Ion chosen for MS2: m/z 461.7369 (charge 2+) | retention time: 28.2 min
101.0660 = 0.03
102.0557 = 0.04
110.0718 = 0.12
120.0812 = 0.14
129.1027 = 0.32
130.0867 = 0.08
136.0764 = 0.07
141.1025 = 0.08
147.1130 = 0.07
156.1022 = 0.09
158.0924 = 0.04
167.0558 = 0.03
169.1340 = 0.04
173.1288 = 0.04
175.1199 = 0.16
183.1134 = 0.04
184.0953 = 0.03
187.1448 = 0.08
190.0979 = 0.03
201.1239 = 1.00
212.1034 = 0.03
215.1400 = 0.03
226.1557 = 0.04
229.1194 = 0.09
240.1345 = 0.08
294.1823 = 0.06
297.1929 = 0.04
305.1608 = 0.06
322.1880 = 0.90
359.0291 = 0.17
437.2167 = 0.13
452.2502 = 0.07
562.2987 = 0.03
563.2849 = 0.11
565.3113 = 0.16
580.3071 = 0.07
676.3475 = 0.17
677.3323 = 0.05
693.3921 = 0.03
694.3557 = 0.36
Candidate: DIEKDFR (99%)
Elemental formula: C40H63N11O14
Calculated mass: 921.4556 Da
Error: +4.0 ppm
Bond coverage: 5 of 6
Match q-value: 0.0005
Order not shown by the fragments: D1-I2
Ion assignments: y1 (175.1199) | y2 (322.1880) | y3 (437.2167) | y4 (565.3113) | y5 (694.3557) | b2 (229.1194) | y1-NH3 (158.0924) | y2-NH3 (305.1608) | y5-H2O (676.3475) | y5-NH3 (677.3323) | a2 (201.1239) | imm(E) (102.0557) | imm(F) (120.0812)

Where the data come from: Sample conditions: material: cell pellet. Peptides were produced with trypsin as the protease. Instrument for these spectra: Q Exactive.